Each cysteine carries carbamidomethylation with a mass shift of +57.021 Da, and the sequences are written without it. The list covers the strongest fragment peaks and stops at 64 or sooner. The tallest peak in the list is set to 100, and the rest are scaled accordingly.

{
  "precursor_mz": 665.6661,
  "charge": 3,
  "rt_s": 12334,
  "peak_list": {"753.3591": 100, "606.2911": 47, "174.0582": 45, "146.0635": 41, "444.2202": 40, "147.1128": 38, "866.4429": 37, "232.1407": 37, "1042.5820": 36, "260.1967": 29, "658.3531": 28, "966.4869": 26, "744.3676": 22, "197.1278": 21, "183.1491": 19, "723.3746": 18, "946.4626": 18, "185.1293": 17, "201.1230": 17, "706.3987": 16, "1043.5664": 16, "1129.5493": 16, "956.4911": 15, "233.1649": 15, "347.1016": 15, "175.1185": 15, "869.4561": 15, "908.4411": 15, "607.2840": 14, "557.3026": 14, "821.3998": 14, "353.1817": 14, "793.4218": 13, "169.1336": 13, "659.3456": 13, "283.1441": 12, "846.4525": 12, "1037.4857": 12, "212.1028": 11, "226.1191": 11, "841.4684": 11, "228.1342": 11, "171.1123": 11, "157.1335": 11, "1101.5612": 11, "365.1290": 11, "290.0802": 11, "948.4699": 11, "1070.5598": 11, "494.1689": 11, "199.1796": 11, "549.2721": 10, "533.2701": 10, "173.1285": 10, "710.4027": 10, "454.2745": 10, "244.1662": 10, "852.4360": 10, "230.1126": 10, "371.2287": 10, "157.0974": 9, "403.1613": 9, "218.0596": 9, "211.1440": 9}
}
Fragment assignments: 147.11 (y1), 260.20 (y2), 549.27 (y4), 606.29 (y5), 753.36 (y6), 866.44 (y7), 174.06 (b1), 852.44 (b7), 966.49 (b8), 1129.55 (b9), 371.23 (y3-H2O), 948.47 (b8-H2O), 146.06 (a1), 347.10 (int GCE), 365.13 (int FGC), 403.16 (int CEL), 454.27 (int SPLR), 494.17 (int FGCE), 706.40 (int PLRPQN)
Top candidate: (ac)-MSPLRPQNYLFGCELK (99%)
Matched intensity: 42%
Backbone bonds with an ion: 9 of 15
Neutral mass: 1993.976 Da
Order taken from the database: S2-Q7, C13-E14

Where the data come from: Sample organism: Homo sapiens. Peptide fragmentation: HCD.